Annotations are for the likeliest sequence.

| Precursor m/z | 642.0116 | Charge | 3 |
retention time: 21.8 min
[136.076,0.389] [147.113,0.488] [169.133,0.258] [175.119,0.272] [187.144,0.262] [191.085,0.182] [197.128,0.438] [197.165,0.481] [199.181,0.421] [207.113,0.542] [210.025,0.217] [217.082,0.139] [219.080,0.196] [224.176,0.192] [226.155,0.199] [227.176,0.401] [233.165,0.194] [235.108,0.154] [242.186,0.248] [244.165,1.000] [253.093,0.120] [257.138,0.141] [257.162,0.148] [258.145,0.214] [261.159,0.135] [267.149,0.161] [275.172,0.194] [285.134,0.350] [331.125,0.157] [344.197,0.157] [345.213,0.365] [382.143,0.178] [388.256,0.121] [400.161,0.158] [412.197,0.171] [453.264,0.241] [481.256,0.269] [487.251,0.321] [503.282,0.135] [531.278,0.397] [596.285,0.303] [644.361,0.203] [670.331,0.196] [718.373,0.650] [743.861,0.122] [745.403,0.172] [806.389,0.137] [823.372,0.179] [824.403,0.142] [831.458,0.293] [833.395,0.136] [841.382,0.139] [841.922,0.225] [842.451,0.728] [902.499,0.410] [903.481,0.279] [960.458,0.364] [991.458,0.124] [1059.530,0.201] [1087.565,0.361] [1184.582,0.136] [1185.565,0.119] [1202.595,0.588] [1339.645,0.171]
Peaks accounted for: y1+ = 147.113; y2+ = 244.165; y3+ = 345.213; y5+ = 531.278; y6+ = 644.361; y7+ = 745.403; y11+ = 1087.565; y12+ = 1202.595; y13+ = 1339.645; y13++ = 670.331; y14++ = 743.861; y16++ = 841.922; b2+ = 242.186; y2-H2O+ = 226.155; y5-H2O++ = 257.138; y12-H2O+ = 1184.582; y12-NH3+ = 1185.565; b2-H2O+ = 224.176; internal PVF = 344.197; internal FHN(+0.98) = 400.161; internal PVFH = 481.256; internal PVFHN(+0.98) = 596.285
Candidate: KIPVFHN(+0.98)GSTPTLGETPK (0.98)
Precursor mass error: +1.5 ppm
Bond coverage: 11 of 17
Taxon: Homo sapiens
Measured neutral mass: 1923.013 Da
Order not shown by the fragments: K1-I2, P3-V4, G8-P11, G14-E15

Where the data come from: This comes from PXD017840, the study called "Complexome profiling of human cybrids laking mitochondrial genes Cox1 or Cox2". The sample originates from Homo sapiens. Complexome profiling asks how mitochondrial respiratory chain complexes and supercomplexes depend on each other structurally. Conditions of this sample: run type: fraction series; strain: 143B osteosarcoma-derived cybrid; genotype: lacking mitochondrial MT-CO2 (Cox2); extract: blue-native gel slice, in-gel tryptic digest; fraction: 31. Proteins were proteolysed with trypsin. Instrument: Q Exactive (fragmentation by HCD).